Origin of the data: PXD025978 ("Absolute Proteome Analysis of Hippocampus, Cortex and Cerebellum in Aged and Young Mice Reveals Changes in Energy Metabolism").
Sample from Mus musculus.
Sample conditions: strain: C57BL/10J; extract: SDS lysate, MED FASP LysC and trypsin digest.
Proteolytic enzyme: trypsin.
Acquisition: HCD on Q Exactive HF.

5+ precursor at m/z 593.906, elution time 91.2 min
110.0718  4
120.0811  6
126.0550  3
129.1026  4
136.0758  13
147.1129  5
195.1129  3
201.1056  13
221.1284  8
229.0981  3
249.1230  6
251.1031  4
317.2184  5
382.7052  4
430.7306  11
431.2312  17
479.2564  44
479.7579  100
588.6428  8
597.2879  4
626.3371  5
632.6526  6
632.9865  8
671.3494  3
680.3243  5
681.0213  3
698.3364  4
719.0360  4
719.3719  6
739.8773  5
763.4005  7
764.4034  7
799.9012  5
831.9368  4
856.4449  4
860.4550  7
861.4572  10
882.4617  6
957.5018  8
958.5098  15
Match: APVDDVTLDYLTALHVAAHCGHYRVTK
Conf.: fairly confident
Formula: C132H205N37O39S; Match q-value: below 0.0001; Taxon: Mus musculus
Peak identities:
m/z 110.07: immonium H
m/z 129.10: y1-H2O
m/z 136.08: immonium Y
m/z 147.11: y1
m/z 588.64: y16+++
m/z 597.29: b6
m/z 626.34: y17+++
m/z 671.35: y12++
m/z 680.32: b7-H2O
m/z 698.34: b7
m/z 719.04: y19+++
m/z 719.37: y19+++ iso1
m/z 739.88: y13++
m/z 831.94: y15++
m/z 882.46: y16++